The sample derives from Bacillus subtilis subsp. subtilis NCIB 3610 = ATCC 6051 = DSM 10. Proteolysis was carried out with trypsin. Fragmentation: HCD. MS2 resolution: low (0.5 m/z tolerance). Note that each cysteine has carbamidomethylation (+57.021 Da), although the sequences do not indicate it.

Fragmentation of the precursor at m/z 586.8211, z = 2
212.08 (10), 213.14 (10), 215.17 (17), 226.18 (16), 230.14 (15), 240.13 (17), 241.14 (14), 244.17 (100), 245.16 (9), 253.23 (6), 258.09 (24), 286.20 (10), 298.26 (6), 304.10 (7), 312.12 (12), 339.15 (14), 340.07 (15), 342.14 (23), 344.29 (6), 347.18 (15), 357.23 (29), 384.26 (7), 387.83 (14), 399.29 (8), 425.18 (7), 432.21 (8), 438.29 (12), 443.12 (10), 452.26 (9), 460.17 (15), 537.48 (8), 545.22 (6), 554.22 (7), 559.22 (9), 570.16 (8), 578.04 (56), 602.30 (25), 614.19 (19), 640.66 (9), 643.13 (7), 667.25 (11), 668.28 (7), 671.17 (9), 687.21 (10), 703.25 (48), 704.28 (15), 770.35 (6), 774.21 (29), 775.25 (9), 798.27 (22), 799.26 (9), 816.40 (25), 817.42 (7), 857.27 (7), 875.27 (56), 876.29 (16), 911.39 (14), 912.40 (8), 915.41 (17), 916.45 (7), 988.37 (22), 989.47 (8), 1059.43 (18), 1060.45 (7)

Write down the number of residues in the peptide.
A total of 11 residues.

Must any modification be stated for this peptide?
No, nothing to report.

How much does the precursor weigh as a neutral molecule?
The value is 1171.628 Da, the product of (m/z − 1.00728) and 2.

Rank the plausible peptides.
QEVITGGMIPK
Match confidence: near certain

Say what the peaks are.
y2-H2O+ at 226.18 | a2+ at 230.14 | b2-H2O+ at 240.13 | y2+ at 244.17 | b2+ at 258.09 | b3-H2O+ at 339.15 | b3-NH3+ at 340.07 | y3+ or b3+ at 357.23 | b4-H2O+ at 452.26 | y5+ at 545.22 | b5-NH3+ at 554.22 | parent-H2O++ at 578.04 | y6+ at 602.30 | b7-H2O+ at 667.25 | y7+ at 703.25 | y7+ M+1 at 704.28 | b8-H2O+ at 798.27 | b8-H2O+ M+1 at 799.26 | b8+ or y8+ at 816.40 | b9-H2O+ at 911.39 | y9+ at 915.41 | y9+ M+1 at 916.45

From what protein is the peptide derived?
Acetylglutamate kinase (argB, P68729), residues 205 to 215.